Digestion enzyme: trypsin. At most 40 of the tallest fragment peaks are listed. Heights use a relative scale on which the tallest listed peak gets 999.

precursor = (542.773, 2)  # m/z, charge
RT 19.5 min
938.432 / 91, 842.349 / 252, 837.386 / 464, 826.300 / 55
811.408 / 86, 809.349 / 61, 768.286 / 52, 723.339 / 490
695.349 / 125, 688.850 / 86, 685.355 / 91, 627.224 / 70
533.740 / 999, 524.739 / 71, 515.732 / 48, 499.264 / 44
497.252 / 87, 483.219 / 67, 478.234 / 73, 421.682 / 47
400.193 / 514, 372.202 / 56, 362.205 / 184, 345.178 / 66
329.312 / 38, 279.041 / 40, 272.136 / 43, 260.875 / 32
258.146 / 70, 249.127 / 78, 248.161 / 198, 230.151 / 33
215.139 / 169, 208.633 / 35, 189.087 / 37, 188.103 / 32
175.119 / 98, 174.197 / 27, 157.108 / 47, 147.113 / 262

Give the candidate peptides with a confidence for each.
RDGAPPENTK
Posterior probability: 99%

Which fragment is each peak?
147.113 is y1; 248.161 is y2; 362.205 is y3; 685.355 is y6; 272.136 is b2; 400.193 is b4; 497.252 is b5; 249.127 is b5^2+; 723.339 is b7; 837.386 is b8; 938.432 is b9; 230.151 is y2-H2O; 345.178 is y3-NH3; 372.202 is a4; 695.349 is a7

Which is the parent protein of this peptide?
Nucleic acid-binding protein (MGN6.19, F4JXC2), residues 5 to 14; number of other genes with the same peptide: 5.

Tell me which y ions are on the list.
y1, y2, y3 and y6.